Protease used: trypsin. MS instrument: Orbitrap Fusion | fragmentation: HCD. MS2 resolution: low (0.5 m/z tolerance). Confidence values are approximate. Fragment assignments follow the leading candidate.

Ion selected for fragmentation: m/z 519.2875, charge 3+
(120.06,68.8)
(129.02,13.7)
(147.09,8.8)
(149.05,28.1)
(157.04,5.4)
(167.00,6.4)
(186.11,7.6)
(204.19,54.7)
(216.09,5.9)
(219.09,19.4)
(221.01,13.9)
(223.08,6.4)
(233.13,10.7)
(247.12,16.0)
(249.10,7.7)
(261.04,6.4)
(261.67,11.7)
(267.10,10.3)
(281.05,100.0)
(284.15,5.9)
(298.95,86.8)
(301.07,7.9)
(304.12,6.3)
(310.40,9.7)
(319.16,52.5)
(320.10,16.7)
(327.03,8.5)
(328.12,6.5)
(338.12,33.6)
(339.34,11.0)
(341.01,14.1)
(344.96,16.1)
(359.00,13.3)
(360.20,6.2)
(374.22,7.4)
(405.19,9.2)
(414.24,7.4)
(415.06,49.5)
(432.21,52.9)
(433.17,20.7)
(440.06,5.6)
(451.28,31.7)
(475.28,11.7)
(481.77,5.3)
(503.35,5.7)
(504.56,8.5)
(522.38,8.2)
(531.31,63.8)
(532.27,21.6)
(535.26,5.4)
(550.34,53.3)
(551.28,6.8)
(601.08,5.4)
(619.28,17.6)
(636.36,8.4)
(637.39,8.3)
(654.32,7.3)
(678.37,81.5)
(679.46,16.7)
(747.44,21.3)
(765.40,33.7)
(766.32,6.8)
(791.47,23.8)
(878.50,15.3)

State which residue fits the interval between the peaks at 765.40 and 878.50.
Gap 113.10: leucine or isoleucine (L/I), residue mass 113.08.

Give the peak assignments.
147.09 y1 +K
204.19 y2 +G
319.16 y3 +D
432.21 y4 +I
531.31 y5 +V
678.37 y6 +F
791.47 y7 +L
267.10 b2 +EH
338.12 b3 +A
451.28 b4 +L
550.34 b5 +V
765.40 b7 +SQ
878.50 b8 +L
129.02 y1-H2O
186.11 y2-H2O
301.07 y3-H2O
414.24 y4-H2O
636.36 y12-H2O^2
249.10 b2-H2O
374.22 b7-H2O^2
619.28 b6-H2O or b11^2
120.06 immonium F
433.17 y4 isotope
551.28 b5 isotope
679.46 y6 isotope
766.32 b7 isotope

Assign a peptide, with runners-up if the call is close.
EHALVSQLFVIDGK [0.99]